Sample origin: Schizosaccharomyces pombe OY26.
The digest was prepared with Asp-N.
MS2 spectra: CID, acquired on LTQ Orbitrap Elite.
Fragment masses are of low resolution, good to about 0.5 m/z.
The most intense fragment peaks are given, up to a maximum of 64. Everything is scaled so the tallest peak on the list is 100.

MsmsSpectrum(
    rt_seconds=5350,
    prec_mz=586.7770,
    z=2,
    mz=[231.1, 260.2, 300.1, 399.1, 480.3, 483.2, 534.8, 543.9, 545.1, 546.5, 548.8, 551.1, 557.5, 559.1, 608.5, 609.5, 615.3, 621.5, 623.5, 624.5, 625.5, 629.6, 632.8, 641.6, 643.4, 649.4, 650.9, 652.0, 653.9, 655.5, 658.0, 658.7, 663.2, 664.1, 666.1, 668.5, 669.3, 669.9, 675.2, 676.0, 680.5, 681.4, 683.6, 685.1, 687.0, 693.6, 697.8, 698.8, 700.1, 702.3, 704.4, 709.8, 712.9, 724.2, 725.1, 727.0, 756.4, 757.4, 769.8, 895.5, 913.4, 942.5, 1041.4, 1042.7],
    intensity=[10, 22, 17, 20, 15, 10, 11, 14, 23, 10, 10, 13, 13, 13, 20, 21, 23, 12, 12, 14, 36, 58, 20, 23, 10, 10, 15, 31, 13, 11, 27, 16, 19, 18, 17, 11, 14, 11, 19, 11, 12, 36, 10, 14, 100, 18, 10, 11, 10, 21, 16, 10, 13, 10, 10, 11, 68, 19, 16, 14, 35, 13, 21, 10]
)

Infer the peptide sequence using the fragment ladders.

The precursor at m/z 586.7770 with charge 2+ has a neutral mass of 1171.539 Da.

y-ion ladder, read starting at the C-terminus, from H2O plus a proton (19.018):
y2 260.2: +241.2 = a gap that fits K/Q + L/I (order open)
y4 480.3: +220.1 = a gap that fits G + Y (order open)
y5 609.5: +129.2 = E
y6 756.4: +146.9 = F
y ion 942.5: +186.1 = a gap that fits W, or A + D, or E + G, or S + V (order open)
Last y ion to whole peptide (MH+): 230.0 = a gap that fits D + D, or E + T, or M + V (order open)

b ladder, starting at 1.007 for a proton, read from the N-terminus:
b2 231.1: +230.1 = a gap that fits D + D, or E + T, or M + V (order open)
b ion 913.4: +682.3 = an unresolved gap
b ion 1041.4: +128.0 = K/Q
MH+ minus water minus the last b ion: 113.1 = L/I

The steps fix (230.1 Da)(186.1 Da)FE(220.1 Da)(K/Q)L, where a mass stands for residues that they leave open. Each L may be isoleucine.

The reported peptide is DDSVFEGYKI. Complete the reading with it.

230.1: DD, 230.054 by calculation
186.1: SV, 186.100 by calculation
220.1: GY, 220.085 by calculation
The peptide's calculated mass is 1171.540 Da.

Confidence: secure
Fragment annotation: 231.1 b_2, 260.2 y_2, 300.1 b_3-18, 399.1 b_4-18, 480.3 y_4, 609.5 y_5, 675.2 b_6-18, 756.4 y_6, 757.4 y_6 iso1, 913.4 b_8, 942.5 y_8, 1041.4 b_9